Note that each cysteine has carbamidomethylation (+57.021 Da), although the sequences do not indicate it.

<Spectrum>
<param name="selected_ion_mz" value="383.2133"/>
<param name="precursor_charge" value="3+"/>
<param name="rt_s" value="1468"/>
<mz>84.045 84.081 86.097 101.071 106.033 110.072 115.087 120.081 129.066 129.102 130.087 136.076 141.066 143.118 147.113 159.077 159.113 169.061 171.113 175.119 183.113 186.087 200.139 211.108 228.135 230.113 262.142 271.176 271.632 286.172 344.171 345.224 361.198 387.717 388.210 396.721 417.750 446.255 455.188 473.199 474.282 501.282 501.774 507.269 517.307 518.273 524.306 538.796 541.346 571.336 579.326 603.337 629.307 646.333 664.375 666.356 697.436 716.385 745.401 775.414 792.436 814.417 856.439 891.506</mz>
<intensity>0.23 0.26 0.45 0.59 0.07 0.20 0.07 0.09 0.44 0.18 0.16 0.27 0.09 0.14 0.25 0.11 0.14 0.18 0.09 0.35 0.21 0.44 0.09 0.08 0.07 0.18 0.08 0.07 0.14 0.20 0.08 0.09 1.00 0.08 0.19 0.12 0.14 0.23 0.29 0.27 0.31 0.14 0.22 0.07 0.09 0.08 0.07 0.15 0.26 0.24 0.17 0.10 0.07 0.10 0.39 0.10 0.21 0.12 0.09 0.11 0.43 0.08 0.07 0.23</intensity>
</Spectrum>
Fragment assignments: 84.05 [Q-NH3 immonium] | 84.08 [K-NH3 immonium] | 101.07 [a2] | 120.08 [F immonium] | 129.07 [b2] | 129.10 [y1-H2O] | 130.09 [y1-NH3] | 147.11 [y1] | 262.14 [y2] | 387.72 [y6-H2O++] | 388.21 [y6-NH3++] | 396.72 [y6++] | 446.26 [y7++] | 501.28 [y8-H2O++] | 501.77 [y8-NH3++] | 517.31 [y4] | 518.27 [int FRVD] | 538.80 [y9++] | 664.38 [y5] | 775.41 [y6-NH3] | 792.44 [y6] | 891.51 [y7]
Interpretation: AGQVQFRVDK
Estimated probability: 99%
Chemical formula: C50H82N16O15
Theoretical neutral mass: 1146.6146 Da
Share of listed intensity explained: 39%
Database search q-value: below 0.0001
Residues whose order the peaks leave open: R7-V8

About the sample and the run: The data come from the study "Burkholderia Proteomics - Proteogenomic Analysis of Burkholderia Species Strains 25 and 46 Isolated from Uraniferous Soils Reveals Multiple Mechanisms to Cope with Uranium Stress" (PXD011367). The sample comes from Burkholderia sp. H5.7(2011). Sample conditions: strain: SRS-46; genome: SAMN08567954; material: cells; treatment: uranyl nitrate; dose: 1000 µM uranium; time: 1 day; medium: 4 M medium with 0.04% yeast extract. Protein digestion was performed with trypsin. Data acquired on Q Exactive.